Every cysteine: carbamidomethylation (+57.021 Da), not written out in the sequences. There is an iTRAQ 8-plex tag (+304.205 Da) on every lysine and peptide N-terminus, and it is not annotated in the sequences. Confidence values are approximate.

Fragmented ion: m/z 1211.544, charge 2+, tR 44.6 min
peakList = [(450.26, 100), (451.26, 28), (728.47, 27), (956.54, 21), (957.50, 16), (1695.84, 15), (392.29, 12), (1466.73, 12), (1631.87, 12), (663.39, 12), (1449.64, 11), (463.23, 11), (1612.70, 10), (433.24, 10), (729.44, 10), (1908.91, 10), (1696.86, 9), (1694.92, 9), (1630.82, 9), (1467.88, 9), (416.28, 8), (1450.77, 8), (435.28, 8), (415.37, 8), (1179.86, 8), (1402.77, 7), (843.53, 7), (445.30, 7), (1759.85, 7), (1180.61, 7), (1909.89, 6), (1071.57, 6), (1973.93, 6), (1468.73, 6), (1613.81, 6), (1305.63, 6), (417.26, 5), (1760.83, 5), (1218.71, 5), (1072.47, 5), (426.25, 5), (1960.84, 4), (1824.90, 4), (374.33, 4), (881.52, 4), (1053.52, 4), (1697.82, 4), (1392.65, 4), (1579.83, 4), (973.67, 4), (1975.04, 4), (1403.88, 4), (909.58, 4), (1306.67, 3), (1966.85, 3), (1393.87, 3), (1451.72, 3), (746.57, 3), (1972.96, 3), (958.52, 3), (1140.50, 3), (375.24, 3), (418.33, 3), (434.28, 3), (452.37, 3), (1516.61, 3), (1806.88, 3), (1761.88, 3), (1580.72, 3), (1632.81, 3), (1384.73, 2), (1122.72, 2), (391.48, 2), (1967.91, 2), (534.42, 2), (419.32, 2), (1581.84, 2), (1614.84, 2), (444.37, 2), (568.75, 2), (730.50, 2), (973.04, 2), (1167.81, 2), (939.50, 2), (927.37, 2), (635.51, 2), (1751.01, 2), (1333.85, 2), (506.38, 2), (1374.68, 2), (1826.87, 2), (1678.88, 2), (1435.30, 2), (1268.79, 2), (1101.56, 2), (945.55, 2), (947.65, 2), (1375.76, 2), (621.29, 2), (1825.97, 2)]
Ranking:
#1 SAAEM[+15.9949]YGSSFDLDYDFQR (firm)
Mods: oxidation on M5; Chemical formula: C99[13C]7H152N25[15N]O37S; Calculated monoisotopic mass: 2421.0738 Da; Explained intensity: 62%; Backbone bonds with an ion: 14 of 17; Measured neutral mass: 2421.073 Da
Fragment assignments: y(3) (450.26), y(5) (728.47), y(6) (843.53), y(7) (956.54), y(8) (1071.57), y(9) (1218.71), y(10) (1305.63), y(11) (1392.65), y(12) (1449.64), y(13) (1612.70), y(14) (1759.85), b(1) (392.29), b(2) (463.23), b(3) (534.42), b(4) (663.39), b(11) (1466.73), b(12) (1579.83), b(13) (1694.92), b(15) (1972.96), y(3)-NH3 (433.24), y(7)-NH3 (939.50), y(8)-H2O (1053.52), y(11)-H2O (1374.68), b(2)-H2O (445.30), a(2) (435.28), a(3) (506.38), y(3)-NH3 isotope (434.28), y(3) isotope (451.26), y(5) isotope (729.44), y(7) isotope (957.50), y(8) isotope (1072.47), y(10) isotope (1306.67), y(11)-H2O isotope (1375.76), y(12) isotope (1450.77), b(11) isotope (1467.88), b(12) isotope (1580.72), y(13) isotope (1613.81), y(14) isotope (1760.83)

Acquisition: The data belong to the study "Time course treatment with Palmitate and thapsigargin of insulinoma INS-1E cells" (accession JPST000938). Sample species: Rattus rattus. Experimental condition: material: INS-1E insulinoma cells; strain: INS-1E. Digested with trypsin. Fragmentation: CID; instrument: LTQ Orbitrap Velos. Fragment tolerance: 0.5 m/z.